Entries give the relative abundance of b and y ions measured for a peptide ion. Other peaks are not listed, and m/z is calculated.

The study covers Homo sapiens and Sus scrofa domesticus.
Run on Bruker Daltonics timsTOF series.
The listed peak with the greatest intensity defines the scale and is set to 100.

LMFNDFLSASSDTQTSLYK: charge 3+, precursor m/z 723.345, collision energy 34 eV
1287.606: 70 y12+
1129.537: 78 y10+
1042.505: 44 y9+
1039.492: 56 b9+
955.473: 42 y8+
881.423: 40 b7+
840.446: 97 y7+
768.339: 55 b6+
739.398: 69 y6+
621.270: 51 b5+
611.340: 50 y5+
510.292: 55 y4+
392.200: 65 b3+
310.176: 93 y2+
245.132: 100 b2+

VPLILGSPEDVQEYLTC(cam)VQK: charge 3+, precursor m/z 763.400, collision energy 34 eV
1168.567: 18 y9+
1120.625: 34 b11+
1040.508: 37 y8+
1021.556: 43 b10+
911.466: 84 y7+
906.529: 37 b9+
876.909: 37 y15++
748.402: 100 y6+
680.434: 47 b7+
635.318: 48 y5+
634.321: 45 y10++
584.787: 21 y9++
536.381: 54 b5+
534.270: 52 y4+
423.297: 55 b4+
310.213: 34 b3+

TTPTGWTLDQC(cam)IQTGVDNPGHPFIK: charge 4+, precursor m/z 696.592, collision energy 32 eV
1281.659: 38 y12+
1070.528: 48 y19++
1024.521: 8 y9+
963.462: 44 y17++
909.494: 27 y8+
858.436: 25 b8+
841.920: 85 y15++
795.451: 56 y7+
761.904: 100 y14++
745.352: 7 b7+
705.362: 39 y13++
698.398: 34 y6+
644.304: 90 b6+
641.377: 36 y5+
641.333: 55 y12++
590.809: 45 y11++
562.298: 78 y10++
512.764: 73 y9++
504.318: 38 y4+
407.265: 22 y3+
398.229: 69 y7++
260.197: 28 y2+

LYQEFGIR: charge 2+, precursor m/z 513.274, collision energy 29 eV
912.457: 40 y7+
749.394: 30 y6+
621.336: 100 y5+
534.256: 91 b4+
492.293: 88 y4+
345.224: 23 y3+

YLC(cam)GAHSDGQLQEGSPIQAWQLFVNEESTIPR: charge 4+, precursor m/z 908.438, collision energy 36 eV
1304.684: 39 y11+
1294.105: 44 b23++
1220.571: 52 b22++
1191.600: 44 y10+
1100.000: 27 b20++
1089.442: 8 b10+
1086.558: 48 y19++
1044.532: 87 y9+
1006.960: 8 b19++
945.464: 72 y8+
909.463: 45 y15++
907.412: 84 b17++
831.421: 47 y7+
802.344: 8 b15++
789.335: 26 b7+
758.828: 100 b14++
730.317: 85 b13++
702.378: 73 y6+
702.303: 45 b6+
665.796: 68 b12++
652.846: 57 y11++
601.767: 9 b11++
596.304: 39 y10++
573.336: 56 y5+
545.225: 47 b10++
522.770: 60 y9++
486.303: 55 y4+
437.185: 47 b3+
385.256: 33 y3+
272.172: 59 y2+